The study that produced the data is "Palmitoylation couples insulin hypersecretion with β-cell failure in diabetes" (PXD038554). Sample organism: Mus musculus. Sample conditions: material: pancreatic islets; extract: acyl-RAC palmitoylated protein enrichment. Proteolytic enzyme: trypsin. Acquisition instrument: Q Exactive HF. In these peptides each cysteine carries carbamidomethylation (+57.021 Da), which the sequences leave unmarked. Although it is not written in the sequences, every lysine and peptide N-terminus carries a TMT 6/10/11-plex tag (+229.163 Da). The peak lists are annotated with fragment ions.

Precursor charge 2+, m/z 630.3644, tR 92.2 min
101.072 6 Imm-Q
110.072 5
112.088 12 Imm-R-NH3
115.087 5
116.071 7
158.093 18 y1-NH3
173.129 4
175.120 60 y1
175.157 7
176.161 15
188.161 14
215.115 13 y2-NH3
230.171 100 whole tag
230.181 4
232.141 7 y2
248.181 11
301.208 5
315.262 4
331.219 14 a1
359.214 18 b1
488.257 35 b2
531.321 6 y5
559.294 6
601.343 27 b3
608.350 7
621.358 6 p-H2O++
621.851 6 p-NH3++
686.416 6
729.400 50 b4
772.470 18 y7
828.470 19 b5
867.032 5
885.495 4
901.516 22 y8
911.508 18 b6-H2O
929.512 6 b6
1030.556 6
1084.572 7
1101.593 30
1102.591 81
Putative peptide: EELQVTVGR
Chance of being right: 99%
Calculated monoisotopic mass: 1258.7084 Da
Explained intensity: 66%
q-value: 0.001
From protein: Keratin, type II cytoskeletal 2 epidermal (KRT2, P35908)
Residues: 376-384
Neutral mass: 1258.714 Da
Specificity: one end was not made by the enzyme
Order not fixed by the main ion series: none